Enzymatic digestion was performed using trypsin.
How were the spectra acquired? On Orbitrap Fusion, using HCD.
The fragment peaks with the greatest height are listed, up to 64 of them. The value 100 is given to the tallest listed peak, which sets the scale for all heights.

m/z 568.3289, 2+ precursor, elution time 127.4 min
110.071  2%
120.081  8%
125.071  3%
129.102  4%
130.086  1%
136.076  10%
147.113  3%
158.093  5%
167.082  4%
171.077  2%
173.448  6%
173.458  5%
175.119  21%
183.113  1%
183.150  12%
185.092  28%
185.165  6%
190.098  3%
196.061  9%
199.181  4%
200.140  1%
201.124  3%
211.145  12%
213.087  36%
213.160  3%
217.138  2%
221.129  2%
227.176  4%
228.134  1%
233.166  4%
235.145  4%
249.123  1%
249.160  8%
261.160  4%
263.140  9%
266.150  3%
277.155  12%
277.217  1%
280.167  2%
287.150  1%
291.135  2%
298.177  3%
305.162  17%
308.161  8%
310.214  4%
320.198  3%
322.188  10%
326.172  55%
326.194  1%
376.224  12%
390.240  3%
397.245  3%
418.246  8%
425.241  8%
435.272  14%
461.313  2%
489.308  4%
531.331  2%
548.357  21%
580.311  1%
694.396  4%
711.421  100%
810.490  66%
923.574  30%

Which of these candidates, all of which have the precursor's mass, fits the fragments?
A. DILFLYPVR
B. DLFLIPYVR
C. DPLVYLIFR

C; DPLVYLIFR.

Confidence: confident, 99%
Marked peaks: 120.081 [imm. F], 136.076 [imm. Y], 158.093 [y1-NH3], 175.119 [y1], 183.150 [PL-CO internal], 185.092 [a2], 185.165 [LV-CO internal], 199.181 [LI-CO internal], 211.145 [PL internal], 213.087 [b2], 213.160 [LV internal], 227.176 [LI internal], 233.166 [IF-CO internal], 235.145 [VY-CO internal], 249.160 [YL-CO internal], 261.160 [IF internal], 263.140 [VY internal], 277.155 [YL internal], 298.177 [a3], 305.162 [y2-NH3], 308.161 [b3-H2O], 310.214 [PLV internal], 322.188 [y2], 326.172 [b3], 376.224 [LVY internal], 390.240 [YLI internal], 397.245 [a4], 418.246 [y3-NH3], 425.241 [b4], 435.272 [y3], 489.308 [LVYL internal], 531.331 [y4-NH3], 548.357 [y4], 694.396 [y5-NH3], 711.421 [y5], 810.490 [y6], 923.574 [y7]